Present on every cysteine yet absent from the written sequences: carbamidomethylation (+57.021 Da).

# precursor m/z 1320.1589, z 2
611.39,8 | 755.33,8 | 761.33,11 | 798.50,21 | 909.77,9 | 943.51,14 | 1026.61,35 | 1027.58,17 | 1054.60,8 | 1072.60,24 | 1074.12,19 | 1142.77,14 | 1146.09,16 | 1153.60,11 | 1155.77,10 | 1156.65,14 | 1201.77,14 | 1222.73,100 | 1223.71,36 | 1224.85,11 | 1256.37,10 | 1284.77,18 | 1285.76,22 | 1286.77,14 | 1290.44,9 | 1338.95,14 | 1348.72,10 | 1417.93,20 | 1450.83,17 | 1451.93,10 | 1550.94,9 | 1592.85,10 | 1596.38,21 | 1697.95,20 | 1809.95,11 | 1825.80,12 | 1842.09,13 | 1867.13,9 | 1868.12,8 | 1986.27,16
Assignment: DLTVEAGSGLM[+15.9949]VLDPVDISGGYTSVK (0.90)
Mods: oxidation on M11
Formula: C114H187N27O42S
Precursor mass error: -0.6 ppm
Share of listed intensity explained: 57%
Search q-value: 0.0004
Measured neutral mass: 2638.303 Da
Residues whose order the peaks leave open: D1-T3, V4-S8, M11-V12, L13-D14, P15-V16, D17-I18, S19-K26
Labelled peaks: 611.39 is b6-H2O; 755.33 is b8-H2O; 798.50 is y8; 943.51 is b10; 1026.61 is y10; 1027.58 is y10 iso1; 1072.60 is b11-H2O; 1155.77 is y23²⁺; 1222.73 is y12; 1223.71 is y12 iso1; 1284.77 is b13-H2O; 1417.93 is b14; 1450.83 is y14; 1451.93 is y14 iso1; 1809.95 is y17; 1842.09 is b18; 1867.13 is y18; 1868.12 is y18 iso1

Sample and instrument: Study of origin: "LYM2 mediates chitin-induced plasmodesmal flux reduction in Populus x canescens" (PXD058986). The sample analysed here came from Populus tremula x Populus alba. Protein cleavage by trypsin. Instrument | LTQ Orbitrap Velos. Expect fragment mass errors of up to 0.5 m/z.